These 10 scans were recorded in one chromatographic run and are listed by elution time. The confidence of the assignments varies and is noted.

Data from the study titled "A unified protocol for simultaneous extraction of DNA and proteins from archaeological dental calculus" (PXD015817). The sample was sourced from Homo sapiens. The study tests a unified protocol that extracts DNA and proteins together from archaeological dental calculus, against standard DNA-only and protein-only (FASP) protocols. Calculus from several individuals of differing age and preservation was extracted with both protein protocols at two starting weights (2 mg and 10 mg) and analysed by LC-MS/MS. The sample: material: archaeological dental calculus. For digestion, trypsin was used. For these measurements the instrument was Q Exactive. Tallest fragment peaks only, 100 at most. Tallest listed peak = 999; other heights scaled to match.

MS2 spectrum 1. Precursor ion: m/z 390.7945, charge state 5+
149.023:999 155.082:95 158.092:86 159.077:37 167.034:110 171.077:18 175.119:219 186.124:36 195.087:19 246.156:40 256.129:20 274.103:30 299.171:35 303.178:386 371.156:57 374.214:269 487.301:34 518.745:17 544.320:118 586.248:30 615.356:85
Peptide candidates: no confident match

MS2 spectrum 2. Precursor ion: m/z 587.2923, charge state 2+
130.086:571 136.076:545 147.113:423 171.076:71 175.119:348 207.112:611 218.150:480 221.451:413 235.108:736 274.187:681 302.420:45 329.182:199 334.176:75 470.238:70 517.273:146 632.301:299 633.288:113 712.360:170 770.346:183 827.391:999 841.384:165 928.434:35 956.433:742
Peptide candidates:
#1 RSPQ(+0.98)LEDEAK	good
Bonds covered: 5 of 9
Peaks accounted for: 130.086: y1-17, 147.113: y1, 218.150: y2, 329.182: y3-18, 470.238: b4, 712.360: b6, 827.391: b7, 928.434: a8, 956.433: b8

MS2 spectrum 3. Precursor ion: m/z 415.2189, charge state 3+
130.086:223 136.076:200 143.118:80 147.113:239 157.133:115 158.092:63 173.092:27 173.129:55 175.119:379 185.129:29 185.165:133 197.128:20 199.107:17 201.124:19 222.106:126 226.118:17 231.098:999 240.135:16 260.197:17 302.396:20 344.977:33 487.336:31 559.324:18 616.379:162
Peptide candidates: no confident match

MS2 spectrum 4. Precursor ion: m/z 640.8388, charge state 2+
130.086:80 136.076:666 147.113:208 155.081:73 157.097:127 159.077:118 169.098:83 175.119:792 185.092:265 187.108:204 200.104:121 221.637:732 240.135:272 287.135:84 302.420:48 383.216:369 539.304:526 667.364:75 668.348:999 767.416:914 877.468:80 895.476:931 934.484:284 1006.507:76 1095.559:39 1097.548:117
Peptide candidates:
#1 VSAQQVQ(+0.98)GVHAR	firm
Bonds covered: 7 of 11
Peaks accounted for: 157.097: int. GV, 159.077: int. SA, 169.098: b2-18, 175.119: y1, 187.108: b2, 200.104: int. AQ, 240.135: b3-18, 287.135: int. SAQ, 383.216: y3, 539.304: y5, 668.348: y6, 767.416: y7, 895.476: y8, 1006.507: y9-17

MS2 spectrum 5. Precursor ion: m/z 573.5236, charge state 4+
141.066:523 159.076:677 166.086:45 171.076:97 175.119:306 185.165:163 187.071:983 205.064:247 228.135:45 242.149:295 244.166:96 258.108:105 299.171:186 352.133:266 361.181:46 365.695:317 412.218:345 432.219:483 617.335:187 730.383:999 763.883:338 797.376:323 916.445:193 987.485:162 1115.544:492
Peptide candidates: none found

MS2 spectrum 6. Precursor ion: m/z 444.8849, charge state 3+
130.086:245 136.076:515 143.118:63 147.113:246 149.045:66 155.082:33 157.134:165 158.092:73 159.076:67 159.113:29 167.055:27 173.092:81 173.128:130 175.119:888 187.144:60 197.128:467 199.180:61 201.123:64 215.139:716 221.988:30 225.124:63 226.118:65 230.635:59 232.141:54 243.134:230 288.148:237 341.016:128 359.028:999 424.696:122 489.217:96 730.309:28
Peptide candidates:
#1 ELLETGDN(+0.98)RER	firm
Bonds covered: 6 of 10
Peaks accounted for: 158.092: y1-17, 159.076: int. TG, 175.119: y1, 215.139: a2, 225.124: b2-18, 230.635: y3^2+, 243.134: b2, 288.148: y4^2+, 424.696: y7^2+, 489.217: y8^2+, 730.309: y6-17

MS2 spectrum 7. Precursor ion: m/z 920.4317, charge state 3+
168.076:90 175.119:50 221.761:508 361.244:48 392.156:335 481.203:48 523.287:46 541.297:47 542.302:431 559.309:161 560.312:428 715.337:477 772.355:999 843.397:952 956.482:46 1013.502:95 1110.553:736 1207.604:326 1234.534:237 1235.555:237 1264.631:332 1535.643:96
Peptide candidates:
#1 QGPSGASGERGPP(+15.99)GPM(+15.99)GPPGLAGPP(+15.99)GESGR	speculative
#2 QGPSGASGERGPP(+15.99)GP(+15.99)MGPPGLAGPP(+15.99)GESGR	speculative
#3 QGPSGASGERGP(+15.99)P(+15.99)GPMGPPGLAGPP(+15.99)GESGR	speculative
Peaks accounted for (first sequence): 168.076: b2-18, 175.119: y1, 481.203: b6-17, 715.337: y7, 772.355: y8, 843.397: y9, 956.482: y10, 1013.502: y11, 1110.553: y12, 1207.604: y13, 1234.534: b14-17, 1264.631: y14, 1535.643: b17-17

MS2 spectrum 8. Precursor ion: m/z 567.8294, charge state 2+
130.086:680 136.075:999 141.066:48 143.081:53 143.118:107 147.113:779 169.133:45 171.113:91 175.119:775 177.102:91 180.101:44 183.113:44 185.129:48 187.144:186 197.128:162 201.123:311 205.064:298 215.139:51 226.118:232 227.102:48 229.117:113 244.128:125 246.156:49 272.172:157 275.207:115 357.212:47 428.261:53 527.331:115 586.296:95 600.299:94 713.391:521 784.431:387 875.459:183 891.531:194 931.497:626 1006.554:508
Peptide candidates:
#1 KDLQN(+0.98)FLKK	tentative
#2 KDLQ(+0.98)NFLKK	tentative
Peaks accounted for (first sequence): 130.086: y1-17, 147.113: y1, 226.118: b2-18, 227.102: b2-17, 244.128: b2, 275.207: y2, 357.212: b3, 600.299: b5, 891.531: y7, 1006.554: y8

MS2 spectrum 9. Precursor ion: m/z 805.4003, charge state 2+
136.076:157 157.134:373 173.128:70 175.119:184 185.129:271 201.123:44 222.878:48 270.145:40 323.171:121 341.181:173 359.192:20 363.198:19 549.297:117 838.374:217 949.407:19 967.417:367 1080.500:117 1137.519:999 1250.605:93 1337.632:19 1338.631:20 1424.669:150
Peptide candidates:
#1 ALSSMHAKNVFTM(+15.99)R as its M+1 isotope	speculative
#2 ALSSM(+15.99)HAKNVFTMR as its M+1 isotope	speculative
Peaks accounted for (first sequence): 157.134: a2, 175.119: y1, 185.129: b2, 341.181: b4-18, 359.192: b4, 1250.605: y10, 1337.632: y11, 1338.631: y11 iso1, 1424.669: y12

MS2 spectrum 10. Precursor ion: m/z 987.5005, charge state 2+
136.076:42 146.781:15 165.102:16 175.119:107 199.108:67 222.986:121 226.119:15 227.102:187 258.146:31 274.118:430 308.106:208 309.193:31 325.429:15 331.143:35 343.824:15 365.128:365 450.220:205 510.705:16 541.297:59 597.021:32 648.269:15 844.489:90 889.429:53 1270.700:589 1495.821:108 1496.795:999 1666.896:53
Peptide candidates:
#1 FC(+57.02)GLPQ(+0.98)PETVGQ(+0.98)LGTVLR	good
Bonds covered: 6 of 17
Peaks accounted for: 175.119: y1, 199.108: int. PQ(+0.98)-28, 227.102: int. PQ(+0.98), 258.146: int. TVG, 308.106: b2, 331.143: int. C(+57.02)GL, 365.128: b3, 844.489: y8, 1270.700: y12, 1496.795: y14, 1666.896: y16